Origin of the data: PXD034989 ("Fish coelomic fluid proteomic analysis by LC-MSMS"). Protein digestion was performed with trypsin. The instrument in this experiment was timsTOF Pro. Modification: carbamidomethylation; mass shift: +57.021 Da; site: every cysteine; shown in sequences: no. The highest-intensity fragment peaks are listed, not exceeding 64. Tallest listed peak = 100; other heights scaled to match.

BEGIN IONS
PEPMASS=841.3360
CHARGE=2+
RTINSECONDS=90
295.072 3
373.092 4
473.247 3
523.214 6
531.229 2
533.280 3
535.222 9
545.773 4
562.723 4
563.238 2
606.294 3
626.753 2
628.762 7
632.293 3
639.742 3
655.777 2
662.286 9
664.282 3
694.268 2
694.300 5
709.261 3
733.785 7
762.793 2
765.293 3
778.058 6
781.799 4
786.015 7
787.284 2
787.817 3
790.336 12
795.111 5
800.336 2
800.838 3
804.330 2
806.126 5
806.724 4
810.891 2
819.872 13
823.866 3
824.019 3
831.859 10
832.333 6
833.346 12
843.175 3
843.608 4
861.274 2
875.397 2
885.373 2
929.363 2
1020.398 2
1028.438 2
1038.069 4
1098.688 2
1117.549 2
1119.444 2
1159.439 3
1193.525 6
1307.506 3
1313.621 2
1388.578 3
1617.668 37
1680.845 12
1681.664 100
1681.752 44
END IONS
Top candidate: [Gln->pyro-Glu]-QGEGAHVECAHM[Oxidation]DGGK [90%]
Mods: cyclisation to pyroglutamate on the N-terminus and oxidation on M12 | Mass error: -2.7 ppm | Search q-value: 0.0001 | Measured neutral mass: 1680.657 Da
Ions assigned:
- y5+, 523.214
- y11++, 628.762
- y12-NH3++, 655.777
- b7+, 662.286
- y12++, 664.282
- precursor-H2O++, 832.333
- y9+, 1020.398
- y10+, 1119.444
- b11+, 1159.439
- precursor+, 1681.664